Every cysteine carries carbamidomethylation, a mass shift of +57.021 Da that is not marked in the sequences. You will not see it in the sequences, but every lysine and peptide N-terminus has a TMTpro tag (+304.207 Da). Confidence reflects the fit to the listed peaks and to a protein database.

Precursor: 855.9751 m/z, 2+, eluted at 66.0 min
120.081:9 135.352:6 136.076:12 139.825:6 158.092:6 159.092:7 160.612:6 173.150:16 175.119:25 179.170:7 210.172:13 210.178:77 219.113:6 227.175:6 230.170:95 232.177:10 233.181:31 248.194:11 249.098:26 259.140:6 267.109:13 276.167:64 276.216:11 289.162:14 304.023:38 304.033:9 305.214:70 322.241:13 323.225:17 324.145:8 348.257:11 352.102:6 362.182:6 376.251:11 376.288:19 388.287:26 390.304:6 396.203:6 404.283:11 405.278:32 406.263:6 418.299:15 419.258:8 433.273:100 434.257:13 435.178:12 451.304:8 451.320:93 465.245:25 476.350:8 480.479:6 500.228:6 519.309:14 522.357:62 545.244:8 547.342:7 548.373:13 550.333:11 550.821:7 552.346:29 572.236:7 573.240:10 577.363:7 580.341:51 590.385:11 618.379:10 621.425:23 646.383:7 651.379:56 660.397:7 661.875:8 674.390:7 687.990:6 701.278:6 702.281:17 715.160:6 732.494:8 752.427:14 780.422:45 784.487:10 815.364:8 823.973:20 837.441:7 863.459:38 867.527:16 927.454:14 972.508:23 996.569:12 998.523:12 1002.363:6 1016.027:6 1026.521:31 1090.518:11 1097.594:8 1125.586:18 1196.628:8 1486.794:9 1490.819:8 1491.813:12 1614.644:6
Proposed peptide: QFAEM(+15.99)YVAK (prob. 99%)
Modifications: oxidation on M5 | Chemical formula: C66[13C]14H125N13[15N]4O21S | Calculated monoisotopic mass: 1709.9308 Da | Mass error: +2.8 ppm | Share of listed intensity explained: 43% | From protein: Elongation factor 2 (Eef2, P05197) | Residues: 227-235 | Order taken from the database: none
Annotated peaks:
120.081	F immonium
136.076	Y immonium
305.214	cleaved tag
405.278	a1
433.273	b1
451.320	y1
522.357	y2
552.346	a2
580.341	b2
621.425	y3
651.379	b3
752.427	a4
780.422	b4
784.487	y4
823.973	prec-64(2+)
863.459	b5-64
867.527	y5-64
927.454	b5
996.569	y6-64
1026.521	b6-64
1090.518	b6
1125.586	b7-64
1196.628	b8-64

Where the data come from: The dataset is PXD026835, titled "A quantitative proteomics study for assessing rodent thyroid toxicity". Sample from Rattus norvegicus. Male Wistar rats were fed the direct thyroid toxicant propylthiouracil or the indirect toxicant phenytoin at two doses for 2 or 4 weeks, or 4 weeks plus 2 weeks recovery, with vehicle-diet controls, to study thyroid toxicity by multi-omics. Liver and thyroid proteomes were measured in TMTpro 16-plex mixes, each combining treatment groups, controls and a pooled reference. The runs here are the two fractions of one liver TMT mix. Sample conditions: strain: Wistar (RjHan:WI), male; material: liver; fraction: 1. Cleaved with trypsin. Fragmentation by HCD; spectra measured on Q Exactive HF.